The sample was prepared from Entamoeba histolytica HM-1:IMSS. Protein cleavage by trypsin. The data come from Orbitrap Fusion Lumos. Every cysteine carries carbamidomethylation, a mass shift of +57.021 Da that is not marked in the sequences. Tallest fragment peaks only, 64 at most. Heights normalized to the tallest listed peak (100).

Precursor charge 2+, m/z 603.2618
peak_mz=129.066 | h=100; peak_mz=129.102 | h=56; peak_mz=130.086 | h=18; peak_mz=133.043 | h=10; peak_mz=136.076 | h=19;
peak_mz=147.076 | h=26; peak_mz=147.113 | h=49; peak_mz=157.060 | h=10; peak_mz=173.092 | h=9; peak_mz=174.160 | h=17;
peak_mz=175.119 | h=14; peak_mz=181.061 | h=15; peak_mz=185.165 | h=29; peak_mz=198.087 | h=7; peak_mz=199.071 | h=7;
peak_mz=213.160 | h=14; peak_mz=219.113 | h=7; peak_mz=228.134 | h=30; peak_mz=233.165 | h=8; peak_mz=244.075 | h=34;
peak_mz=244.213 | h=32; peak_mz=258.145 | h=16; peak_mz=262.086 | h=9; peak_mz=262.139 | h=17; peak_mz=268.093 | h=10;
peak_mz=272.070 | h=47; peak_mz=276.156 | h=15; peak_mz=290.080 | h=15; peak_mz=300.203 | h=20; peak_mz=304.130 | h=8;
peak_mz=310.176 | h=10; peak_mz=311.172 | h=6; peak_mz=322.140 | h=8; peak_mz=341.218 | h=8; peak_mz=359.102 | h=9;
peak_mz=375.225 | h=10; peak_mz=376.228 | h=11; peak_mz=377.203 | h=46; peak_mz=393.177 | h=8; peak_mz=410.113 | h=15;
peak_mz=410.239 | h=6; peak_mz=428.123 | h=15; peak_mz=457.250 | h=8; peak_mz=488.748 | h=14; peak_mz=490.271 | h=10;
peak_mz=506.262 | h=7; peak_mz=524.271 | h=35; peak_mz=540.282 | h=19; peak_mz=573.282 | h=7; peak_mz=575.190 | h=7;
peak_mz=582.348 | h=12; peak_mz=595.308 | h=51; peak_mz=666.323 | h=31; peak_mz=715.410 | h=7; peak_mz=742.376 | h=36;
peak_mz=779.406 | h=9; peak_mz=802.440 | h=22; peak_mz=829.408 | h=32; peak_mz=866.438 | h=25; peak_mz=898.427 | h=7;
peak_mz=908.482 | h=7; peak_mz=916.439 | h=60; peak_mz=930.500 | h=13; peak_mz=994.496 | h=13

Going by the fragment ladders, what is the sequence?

Precursor at m/z 603.2618 and 2+, hence neutral mass 1204.509 Da.

The y series is read from the C-terminus and starts from water plus a proton (19.018):
y1 147.113: +128.095 = K
y2 276.156: +129.043 = E
y3 377.203: +101.047 = T
y4 524.271: +147.068 = F
y5 595.308: +71.037 = A
y6 742.376: +147.068 = F
y7 829.408: +87.032 = S
y8 916.439: +87.031 = S
Step from the last y ion to MH+: 289.08 = perhaps C(+57.02) + E (order unknown)

These steps get as far as <gap 289.08>SSFAFTEK, leaving the gaps open.

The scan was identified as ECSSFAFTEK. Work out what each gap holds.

EC(cam) accounts for the 289.08 gap (calc. 289.073).
The whole peptide comes to 1204.507 Da, against 1204.509 measured.

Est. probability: 99%
Ion assignments:
129.10,y1-H2O
130.09,y1-NH3
133.04,Imm-C(cam)
147.11,y1
258.15,y2-H2O
262.09,a2
272.07,b2-H2O
276.16,y2
290.08,b2
304.13,internal-SSF-H2O
322.14,internal-SSF
359.10,b3-H2O
377.20,y3
393.18,internal-SSFA
506.26,y4-H2O
524.27,y4
595.31,y5
742.38,y6
829.41,y7
898.43,y8-H2O
916.44,y8